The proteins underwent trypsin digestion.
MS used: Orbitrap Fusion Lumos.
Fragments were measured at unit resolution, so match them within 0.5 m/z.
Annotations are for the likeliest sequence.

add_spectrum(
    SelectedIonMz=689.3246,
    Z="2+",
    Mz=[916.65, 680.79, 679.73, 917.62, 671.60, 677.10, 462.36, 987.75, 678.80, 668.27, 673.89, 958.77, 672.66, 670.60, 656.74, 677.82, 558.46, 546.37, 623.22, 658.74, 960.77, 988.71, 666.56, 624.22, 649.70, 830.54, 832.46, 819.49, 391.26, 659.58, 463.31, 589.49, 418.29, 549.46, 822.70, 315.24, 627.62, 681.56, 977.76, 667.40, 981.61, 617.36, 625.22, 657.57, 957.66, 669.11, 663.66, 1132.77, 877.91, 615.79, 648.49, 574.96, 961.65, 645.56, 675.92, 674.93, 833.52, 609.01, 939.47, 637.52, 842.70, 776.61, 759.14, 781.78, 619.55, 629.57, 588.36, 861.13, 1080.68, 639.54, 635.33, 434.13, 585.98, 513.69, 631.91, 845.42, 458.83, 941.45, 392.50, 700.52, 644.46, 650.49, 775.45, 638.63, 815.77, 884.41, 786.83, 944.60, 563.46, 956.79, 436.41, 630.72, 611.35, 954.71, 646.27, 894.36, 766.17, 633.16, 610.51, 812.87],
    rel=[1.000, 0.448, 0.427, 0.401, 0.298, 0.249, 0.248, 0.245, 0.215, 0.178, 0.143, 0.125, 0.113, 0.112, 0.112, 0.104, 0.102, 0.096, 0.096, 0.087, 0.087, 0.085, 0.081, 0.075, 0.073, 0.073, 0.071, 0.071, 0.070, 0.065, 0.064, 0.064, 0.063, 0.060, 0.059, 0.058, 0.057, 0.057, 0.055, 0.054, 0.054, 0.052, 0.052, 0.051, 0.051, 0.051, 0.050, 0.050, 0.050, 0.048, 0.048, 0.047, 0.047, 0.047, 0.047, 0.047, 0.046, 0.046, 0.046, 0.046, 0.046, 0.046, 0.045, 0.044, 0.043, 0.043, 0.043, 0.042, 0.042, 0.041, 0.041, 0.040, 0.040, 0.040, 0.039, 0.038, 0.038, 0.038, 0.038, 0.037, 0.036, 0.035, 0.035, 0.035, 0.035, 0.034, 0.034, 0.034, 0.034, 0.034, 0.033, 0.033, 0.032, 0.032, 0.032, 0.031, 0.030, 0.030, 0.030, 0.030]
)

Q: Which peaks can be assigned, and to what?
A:
  418.29 y4
  546.37 y5
  645.56 y6
  819.49 y8
  916.65 y9
  987.75 y10
  558.46 y11^2
  391.26 b3
  462.36 b4
  832.46 b8
  960.77 b9
  1132.77 b11
  680.79 precursor-H2O^2
  463.31 b4 M+1
  833.52 b8 M+1
  917.62 y9 M+1
  961.65 b9 M+1
  988.71 y10 M+1

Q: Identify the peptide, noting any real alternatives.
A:
1. FDQAPSSVQGDAR - almost certain

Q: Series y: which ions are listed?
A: y4, y5, y6, y8, y9, y10 and y11.

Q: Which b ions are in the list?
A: b3, b4, b8, b9 and b11.

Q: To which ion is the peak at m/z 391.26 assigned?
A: m/z 391.26 is due to b3, that is, the first 3 residues (FDQ), charge 1+.